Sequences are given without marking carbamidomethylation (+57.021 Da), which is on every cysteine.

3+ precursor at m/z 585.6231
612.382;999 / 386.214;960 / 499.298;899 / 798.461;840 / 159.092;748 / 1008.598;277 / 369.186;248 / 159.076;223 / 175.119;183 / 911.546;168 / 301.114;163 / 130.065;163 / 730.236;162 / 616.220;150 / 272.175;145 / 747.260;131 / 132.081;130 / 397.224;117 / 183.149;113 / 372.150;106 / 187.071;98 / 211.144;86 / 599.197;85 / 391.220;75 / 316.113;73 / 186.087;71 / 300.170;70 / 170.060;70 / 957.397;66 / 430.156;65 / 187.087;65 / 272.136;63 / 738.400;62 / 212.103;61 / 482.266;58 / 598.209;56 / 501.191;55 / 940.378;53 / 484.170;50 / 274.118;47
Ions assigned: [(159.076, "a2"), (159.092, "immonium W"), (175.119, "y1"), (183.149, "int(PL-CO)"), (186.087, "int(AN)"), (187.071, "b2"), (211.144, "int(PL)"), (212.103, "int(PN)"), (272.136, "y2-NH3"), (272.175, "int(LW-CO)"), (300.170, "int(LW)"), (301.114, "b3"), (316.113, "int(AED)"), (369.186, "y3-NH3"), (372.150, "b4"), (386.214, "y3"), (391.220, "y6-NH3^2"), (397.224, "int(PLW)"), (430.156, "int(NAED)"), (484.170, "b5-NH3"), (499.298, "y4"), (501.191, "b5"), (598.209, "b6-H2O"), (599.197, "b6-NH3"), (612.382, "y5"), (616.220, "b6"), (730.236, "b7-NH3"), (747.260, "b7"), (798.461, "y6"), (911.546, "y7"), (940.378, "b9-NH3"), (957.397, "b9"), (1008.598, "y8")]
Proposed sequence: DANAEDMPLWILPNR
Certainty: 99%
Modified residues: none
Formula: C77H119N21O24S
Monoisotopic mass: 1753.8458 Da
Error: +1.0 ppm
Matched intensity: 93%
Bond coverage: 12 of 14
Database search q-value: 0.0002
Source protein: Dipeptidase (PBR_2039, D8DWK5)
Position in protein: 258-272
Protein's organism: Segatella baroniae
Neutral mass: 1753.847 Da
Stretches of unproven order: D1-A2, P13-N14

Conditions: Sample source (organism): Segatella baroniae B14. Sample conditions: strain: B14; material: cells; medium: M2-B. Protein digestion was performed with trypsin. Fragment spectra were generated by HCD and measured on Q Exactive HF.